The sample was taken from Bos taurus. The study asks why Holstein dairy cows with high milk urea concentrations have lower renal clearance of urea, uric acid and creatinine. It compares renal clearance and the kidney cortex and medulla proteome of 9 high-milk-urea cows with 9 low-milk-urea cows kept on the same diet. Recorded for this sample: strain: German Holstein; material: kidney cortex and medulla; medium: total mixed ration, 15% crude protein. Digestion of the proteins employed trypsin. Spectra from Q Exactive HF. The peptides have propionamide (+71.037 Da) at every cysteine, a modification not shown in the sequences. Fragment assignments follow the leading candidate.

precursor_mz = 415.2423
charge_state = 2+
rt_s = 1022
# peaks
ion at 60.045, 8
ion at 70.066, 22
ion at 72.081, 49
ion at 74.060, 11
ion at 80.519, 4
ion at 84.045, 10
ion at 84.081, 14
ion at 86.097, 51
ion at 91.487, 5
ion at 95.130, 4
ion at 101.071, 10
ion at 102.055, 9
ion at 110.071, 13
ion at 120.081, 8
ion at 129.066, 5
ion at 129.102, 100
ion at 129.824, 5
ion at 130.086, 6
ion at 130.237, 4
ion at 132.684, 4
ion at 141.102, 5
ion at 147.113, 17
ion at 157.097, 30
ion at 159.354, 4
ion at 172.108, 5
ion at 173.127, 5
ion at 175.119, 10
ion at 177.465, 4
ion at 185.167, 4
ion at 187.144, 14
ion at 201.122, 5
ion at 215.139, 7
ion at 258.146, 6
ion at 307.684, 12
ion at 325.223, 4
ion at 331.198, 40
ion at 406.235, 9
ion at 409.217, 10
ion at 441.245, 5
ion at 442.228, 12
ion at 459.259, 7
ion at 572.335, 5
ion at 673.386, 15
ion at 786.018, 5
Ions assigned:
- imm S, 60.05
- imm P, 70.07
- imm V, 72.08
- imm T, 74.06
- imm Q-NH3, 84.05
- imm K-NH3, 84.08
- imm L/I, 86.10
- imm Q, 101.07
- a2, 129.10
- y1-NH3, 130.09
- y1, 147.11
- b2, 157.10
- internal VT-CO, 173.13
- internal TI-CO, 187.14
- internal VT, 201.12
- internal TI, 215.14
- b3, 258.15
- y3, 331.20
- precursor-H2O++, 406.24
- y4-H2O, 441.25
- y4-NH3, 442.23
- y4, 459.26
- y5, 572.34
- y6, 673.39
Ranking:
#1 GVTIQPSK	high
Modifications: none
Matched intensity: 79%
Backbone bonds with an ion: 5 of 7
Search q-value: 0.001
From protein: Large ribosomal subunit protein uL15m (MRPL15, Q0VC21)
Location: 127-134
Observed mass: 828.470 Da